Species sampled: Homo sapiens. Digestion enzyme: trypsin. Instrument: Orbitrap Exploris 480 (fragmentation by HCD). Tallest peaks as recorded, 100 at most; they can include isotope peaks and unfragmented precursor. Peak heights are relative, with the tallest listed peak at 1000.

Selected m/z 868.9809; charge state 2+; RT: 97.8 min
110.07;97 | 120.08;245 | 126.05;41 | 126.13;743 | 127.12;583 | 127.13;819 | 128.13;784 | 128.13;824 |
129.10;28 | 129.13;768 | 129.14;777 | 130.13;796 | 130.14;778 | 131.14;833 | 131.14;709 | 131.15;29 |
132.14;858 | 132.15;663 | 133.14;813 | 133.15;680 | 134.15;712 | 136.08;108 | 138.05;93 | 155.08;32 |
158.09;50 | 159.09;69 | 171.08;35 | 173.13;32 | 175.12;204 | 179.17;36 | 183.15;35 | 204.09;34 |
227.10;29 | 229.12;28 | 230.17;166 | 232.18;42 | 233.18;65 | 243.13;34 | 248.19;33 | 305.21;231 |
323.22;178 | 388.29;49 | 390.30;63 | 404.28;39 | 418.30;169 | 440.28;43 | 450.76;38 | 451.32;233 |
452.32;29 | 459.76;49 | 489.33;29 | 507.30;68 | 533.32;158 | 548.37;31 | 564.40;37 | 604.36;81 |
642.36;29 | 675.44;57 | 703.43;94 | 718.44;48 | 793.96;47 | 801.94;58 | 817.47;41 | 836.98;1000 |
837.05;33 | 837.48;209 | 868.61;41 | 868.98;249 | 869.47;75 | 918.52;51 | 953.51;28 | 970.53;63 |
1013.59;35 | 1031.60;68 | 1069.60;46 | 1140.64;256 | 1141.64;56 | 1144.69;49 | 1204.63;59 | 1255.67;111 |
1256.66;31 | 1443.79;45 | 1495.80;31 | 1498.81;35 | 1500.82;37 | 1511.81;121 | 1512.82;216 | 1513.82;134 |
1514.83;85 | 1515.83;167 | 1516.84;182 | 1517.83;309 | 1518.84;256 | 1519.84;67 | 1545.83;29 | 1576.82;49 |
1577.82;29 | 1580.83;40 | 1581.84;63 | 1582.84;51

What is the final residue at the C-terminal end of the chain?
R, arginine.

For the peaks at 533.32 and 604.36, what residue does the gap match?
The interval measures 71.04 and matches alanine (A), residue mass 71.04.

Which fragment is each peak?
126.13 (tag reporter); 127.12 (tag reporter); 127.13 (tag reporter); 128.13 (tag reporter); 128.13 (tag reporter); 129.13 (tag reporter); 129.14 (tag reporter); 130.13 (tag reporter); 130.14 (tag reporter); 131.14 (tag reporter); 131.14 (tag reporter); 131.15 (tag reporter); 132.14 (tag reporter); 132.15 (tag reporter); 133.14 (tag reporter); 133.15 (tag reporter); 134.15 (tag reporter); 158.09 (y1-NH3); 175.12 (y1); 305.21 (tag ion); 390.30 (a1); 418.30 (b1); 533.32 (b2); 604.36 (b3); 642.36 (y6-CH4SO); 675.44 (a4); 703.43 (b4); 817.47 (b5); 836.98 (precursor-CH4SO++); 837.48 (precursor-CH4SO++ isotope); 868.98 (precursor++); 918.52 (b6); 970.53 (y9-CH4SO); 1013.59 (b7-H2O); 1031.60 (b7); 1069.60 (y10-CH4SO); 1140.64 (y11-CH4SO); 1141.64 (y11-CH4SO isotope); 1144.69 (b8); 1204.63 (y11); 1255.67 (y12-CH4SO); 1256.66 (y12-CH4SO isotope)

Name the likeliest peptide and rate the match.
{"(tmtpro)-LDAVNTLLAM(ox)AER": 0.99}